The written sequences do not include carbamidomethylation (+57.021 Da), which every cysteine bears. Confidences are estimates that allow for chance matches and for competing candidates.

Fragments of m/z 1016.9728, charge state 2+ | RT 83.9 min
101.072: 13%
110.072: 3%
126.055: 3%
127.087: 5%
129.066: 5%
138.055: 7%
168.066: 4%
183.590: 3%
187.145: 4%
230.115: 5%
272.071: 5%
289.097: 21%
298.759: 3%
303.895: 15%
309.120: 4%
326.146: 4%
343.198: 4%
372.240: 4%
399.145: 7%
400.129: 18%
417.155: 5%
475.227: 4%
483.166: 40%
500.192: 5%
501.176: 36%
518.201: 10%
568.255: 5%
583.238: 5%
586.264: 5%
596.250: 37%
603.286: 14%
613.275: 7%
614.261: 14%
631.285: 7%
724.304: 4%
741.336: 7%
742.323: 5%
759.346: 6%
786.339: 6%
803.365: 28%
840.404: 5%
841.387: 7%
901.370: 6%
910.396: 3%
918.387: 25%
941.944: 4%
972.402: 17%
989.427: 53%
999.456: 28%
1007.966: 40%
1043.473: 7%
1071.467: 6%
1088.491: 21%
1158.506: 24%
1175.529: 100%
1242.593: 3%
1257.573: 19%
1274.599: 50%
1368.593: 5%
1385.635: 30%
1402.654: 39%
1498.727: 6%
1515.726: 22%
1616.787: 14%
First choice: QCQTLQVSVADAEQRGEN [confident, 99%]
Mods: only the fixed ones; Elemental formula: C80H133N27O33S; Theoretical neutral mass: 2031.9280 Da; Precursor mass error: +1.5 ppm; Matched intensity: 77%; Protein's organism: Homo sapiens; Observed mass: 2031.931 Da
What each peak is:
101.072	a1+
230.115	QT internal
272.071	b2-NH3+
289.097	b2+
343.198	QTL internal
399.145	b3-H2O+
400.129	b3-NH3+
417.155	b3+
475.227	y4+
500.192	b4-H2O+
501.176	b4-NH3+
518.201	b4+
603.286	y5+
613.275	b5-H2O+
614.261	b5-NH3+
631.285	b5+
741.336	b6-H2O+
742.323	b6-NH3+
759.346	b6+
786.339	y7-NH3+
803.365	y7+
840.404	b7-H2O+
841.387	b7-NH3+
901.370	y8-NH3+
918.387	y8+
941.944	b17-H2O++
972.402	y9-NH3+
989.427	y9+
1007.966	precursor-H2O++
1071.467	y10-NH3+
1088.491	y10+
1158.506	y11-NH3+
1175.529	y11+
1257.573	y12-NH3+
1274.599	y12+
1385.635	y13-NH3+
1402.654	y13+
1515.726	y14+
1616.787	y15+

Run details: Sample: Homo sapiens. Experimental condition: material: stimulated saliva; extract: LysC and trypsin digest; method: nano-LC C18 reversed phase, Q Exactive HF, top12 DDA HCD. Fragmentation technique: HCD.